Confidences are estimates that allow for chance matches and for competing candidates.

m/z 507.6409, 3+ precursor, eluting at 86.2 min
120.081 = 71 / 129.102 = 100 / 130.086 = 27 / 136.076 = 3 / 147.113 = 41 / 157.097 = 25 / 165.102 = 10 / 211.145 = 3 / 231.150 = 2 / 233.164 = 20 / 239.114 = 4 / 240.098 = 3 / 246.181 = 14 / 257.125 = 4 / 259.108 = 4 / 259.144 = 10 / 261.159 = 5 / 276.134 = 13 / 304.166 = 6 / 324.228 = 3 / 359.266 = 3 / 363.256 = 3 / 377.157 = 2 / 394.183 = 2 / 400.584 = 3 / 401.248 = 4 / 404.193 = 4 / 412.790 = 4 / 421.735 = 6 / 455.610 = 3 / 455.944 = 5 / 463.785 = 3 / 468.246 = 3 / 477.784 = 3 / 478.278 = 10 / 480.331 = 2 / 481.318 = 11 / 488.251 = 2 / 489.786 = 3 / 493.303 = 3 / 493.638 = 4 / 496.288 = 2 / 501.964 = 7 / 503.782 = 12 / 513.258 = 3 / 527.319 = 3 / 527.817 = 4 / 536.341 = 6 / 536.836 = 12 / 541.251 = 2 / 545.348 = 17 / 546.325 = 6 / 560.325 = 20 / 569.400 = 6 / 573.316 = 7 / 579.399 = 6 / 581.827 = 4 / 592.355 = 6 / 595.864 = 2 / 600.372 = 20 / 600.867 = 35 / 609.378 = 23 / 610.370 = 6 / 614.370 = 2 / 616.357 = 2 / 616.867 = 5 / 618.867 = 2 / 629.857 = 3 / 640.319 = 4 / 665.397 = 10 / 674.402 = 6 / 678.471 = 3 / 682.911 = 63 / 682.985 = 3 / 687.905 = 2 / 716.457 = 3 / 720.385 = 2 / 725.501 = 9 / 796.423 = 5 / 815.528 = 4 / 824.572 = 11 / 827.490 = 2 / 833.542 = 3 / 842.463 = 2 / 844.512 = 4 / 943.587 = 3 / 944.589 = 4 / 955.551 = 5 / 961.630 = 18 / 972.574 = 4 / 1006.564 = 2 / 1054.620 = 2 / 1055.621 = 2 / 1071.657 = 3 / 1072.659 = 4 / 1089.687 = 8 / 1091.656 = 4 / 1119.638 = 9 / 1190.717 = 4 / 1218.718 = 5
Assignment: (+43.01)-LFQQHVRPLLVK
Assignment confidence: 85%
Other possibilities: n/a
PTMs: carbamylation on the N-terminus
Monoisotopic mass: 1519.8987 Da
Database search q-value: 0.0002
From protein: Chromodomain-helicase-DNA-binding protein Mi-2 homolog isoform X1 (LOC113504594, A0A7E5WPT3)
Protein positions: 165-176
Neutral mass: 1519.901 Da
Fragment annotation:
  120.081 immonium F
  129.102 a1
  130.086 y1-NH3
  147.113 y1
  157.097 b1
  211.145 int PL
  246.181 y2
  257.125 int QQ
  276.134 int FQ
  304.166 b2
  324.228 int PLL
  359.266 y3
  363.256 y6++
  394.183 int QQH
  404.193 int FQQ
  412.790 y7++
  455.610 y11+++
  455.944 y11+++ M+1
  468.246 b7-NH3++
  480.331 int RPLL
  481.318 y8++
  501.964 p-NH3+++
  536.836 y9-NH3++
  541.251 int FQQH
  545.348 y9++
  569.400 y5
  573.316 b9-NH3++
  581.827 b9++
  600.867 y10-NH3++
  609.378 y10++
  629.857 b10-NH3++
  674.402 y11-NH3++
  682.911 y11++
  687.905 b11++
  725.501 y6
  824.572 y7
  961.630 y8
  1072.659 y9-NH3
  1089.687 y9

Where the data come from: Taxon: Trichoplusia ni. Sample conditions: strain: High Five cells; material: purified recombinant human UBR4/KCMF1/CALM1 complex with copurified insect proteins; extract: HisTrap affinity and size-exclusion purification. Proteins were proteolysed with trypsin. Spectra from Orbitrap Exploris 480, fragmentation method HCD.